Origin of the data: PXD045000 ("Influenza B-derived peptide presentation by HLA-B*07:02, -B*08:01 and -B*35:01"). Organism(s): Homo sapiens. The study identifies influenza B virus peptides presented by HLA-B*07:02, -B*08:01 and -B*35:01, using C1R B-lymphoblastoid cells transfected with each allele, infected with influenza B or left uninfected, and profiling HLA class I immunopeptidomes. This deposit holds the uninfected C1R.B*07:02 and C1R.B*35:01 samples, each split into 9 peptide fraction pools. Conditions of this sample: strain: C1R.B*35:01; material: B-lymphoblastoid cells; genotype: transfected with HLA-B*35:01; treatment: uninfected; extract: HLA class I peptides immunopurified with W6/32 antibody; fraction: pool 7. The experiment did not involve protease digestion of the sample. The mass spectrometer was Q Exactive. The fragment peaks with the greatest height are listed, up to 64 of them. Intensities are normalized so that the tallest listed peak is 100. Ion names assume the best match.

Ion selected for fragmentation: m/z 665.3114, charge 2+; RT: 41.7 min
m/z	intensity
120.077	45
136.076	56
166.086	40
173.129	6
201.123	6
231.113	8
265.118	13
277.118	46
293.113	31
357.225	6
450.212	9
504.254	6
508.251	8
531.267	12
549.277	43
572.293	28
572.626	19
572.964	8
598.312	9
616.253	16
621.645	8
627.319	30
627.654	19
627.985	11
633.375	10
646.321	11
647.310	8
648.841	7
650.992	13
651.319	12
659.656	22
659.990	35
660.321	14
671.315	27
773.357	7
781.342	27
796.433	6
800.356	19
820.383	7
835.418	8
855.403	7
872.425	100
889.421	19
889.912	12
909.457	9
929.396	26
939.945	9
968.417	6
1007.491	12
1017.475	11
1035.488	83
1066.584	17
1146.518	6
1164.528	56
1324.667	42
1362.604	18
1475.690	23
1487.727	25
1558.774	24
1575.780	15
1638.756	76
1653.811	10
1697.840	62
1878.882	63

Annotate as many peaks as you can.
y1 +F at 166.086 | y6 at 781.342 | b5 at 549.277 | b8 +PPE at 872.425 | b9 +Y at 1035.488 | b10 +E at 1164.528 | y2-H2O at 277.118 | b5-H2O at 531.267 | b8-NH3 at 855.403 | b9-H2O at 1017.475 | b10-H2O at 1146.518 | a9 at 1007.491 | internal PHTN at 450.212 | imm Y at 136.076

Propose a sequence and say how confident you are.
VPHTNPPEYEF (confidence 99%)

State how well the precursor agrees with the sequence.
We calculate m/z 665.3091, so the error is +3.4 ppm.

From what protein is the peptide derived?
Melanoma-associated antigen F1 (MAGEF1, Q9HAY2), residues 229 to 239.

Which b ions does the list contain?
b5, b8, b9 and b10.

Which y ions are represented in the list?
y1 and y6.